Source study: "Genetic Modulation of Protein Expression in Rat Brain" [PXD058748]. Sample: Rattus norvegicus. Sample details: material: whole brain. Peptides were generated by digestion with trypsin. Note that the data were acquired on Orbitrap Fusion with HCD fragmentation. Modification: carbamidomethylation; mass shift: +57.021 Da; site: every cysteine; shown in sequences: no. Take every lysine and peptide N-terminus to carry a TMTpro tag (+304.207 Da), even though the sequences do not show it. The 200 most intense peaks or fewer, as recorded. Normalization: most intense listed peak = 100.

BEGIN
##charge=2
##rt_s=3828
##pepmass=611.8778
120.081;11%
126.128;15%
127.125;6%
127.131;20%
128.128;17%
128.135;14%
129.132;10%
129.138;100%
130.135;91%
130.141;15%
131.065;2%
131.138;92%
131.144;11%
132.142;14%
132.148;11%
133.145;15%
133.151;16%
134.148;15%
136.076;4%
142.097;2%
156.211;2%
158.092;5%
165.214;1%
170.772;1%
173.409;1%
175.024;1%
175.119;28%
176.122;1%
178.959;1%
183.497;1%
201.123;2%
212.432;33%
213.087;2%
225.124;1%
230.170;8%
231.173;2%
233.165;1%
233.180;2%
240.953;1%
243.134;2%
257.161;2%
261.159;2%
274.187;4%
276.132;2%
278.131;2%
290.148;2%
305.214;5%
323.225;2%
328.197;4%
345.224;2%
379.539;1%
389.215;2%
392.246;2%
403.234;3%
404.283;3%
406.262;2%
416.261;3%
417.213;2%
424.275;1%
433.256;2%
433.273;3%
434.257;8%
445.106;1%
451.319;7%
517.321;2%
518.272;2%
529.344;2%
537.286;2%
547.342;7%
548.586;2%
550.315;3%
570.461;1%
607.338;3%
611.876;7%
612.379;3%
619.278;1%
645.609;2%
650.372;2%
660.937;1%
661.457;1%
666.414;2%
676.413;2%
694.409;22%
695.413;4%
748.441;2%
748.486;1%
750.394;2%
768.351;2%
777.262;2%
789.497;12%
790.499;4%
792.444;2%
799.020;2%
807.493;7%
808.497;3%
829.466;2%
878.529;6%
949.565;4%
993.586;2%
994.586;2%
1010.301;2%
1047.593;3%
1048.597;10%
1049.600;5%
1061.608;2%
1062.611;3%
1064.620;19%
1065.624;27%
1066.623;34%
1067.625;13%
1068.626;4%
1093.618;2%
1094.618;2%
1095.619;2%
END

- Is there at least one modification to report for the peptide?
  No modification to report.

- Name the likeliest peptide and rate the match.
  ELFLAAVR
Posterior probability: 99%
Competing matches: none in contention

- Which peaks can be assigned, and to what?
  120.08 is imm. F; 126.13 is tag reporter; 127.13 is tag reporter; 127.13 is tag reporter; 128.13 is tag reporter; 128.14 is tag reporter; 129.13 is tag reporter; 129.14 is tag reporter; 130.14 is tag reporter; 130.14 is tag reporter; 131.14 is tag reporter; 131.14 is tag reporter; 132.14 is tag reporter; 132.15 is tag reporter; 133.15 is tag reporter; 133.15 is tag reporter; 134.15 is tag reporter; 158.09 is y1-NH3; 175.12 is y1; 176.12 is y1+i; 257.16 is y2-NH3; 274.19 is y2; 305.21 is cleaved tag; 328.20 is y3-NH3; 345.22 is y3; 403.23 is int FLAA; 406.26 is a1; 416.26 is y4; 434.26 is b1; 529.34 is y5; 547.34 is b2; 611.88 is precursor²⁺; 612.38 is precursor²⁺+i; 666.41 is a3; 676.41 is y6; 694.41 is b3; 695.41 is b3+i; 789.50 is y7; 790.50 is y7+i; 807.49 is b4; 808.50 is b4+i; 878.53 is b5; 949.57 is b6

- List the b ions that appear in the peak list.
  b1, b2, b3, b4, b5 and b6.

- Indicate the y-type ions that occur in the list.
  y1, y2, y3, y4, y5, y6 and y7.

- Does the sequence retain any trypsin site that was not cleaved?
  Zero.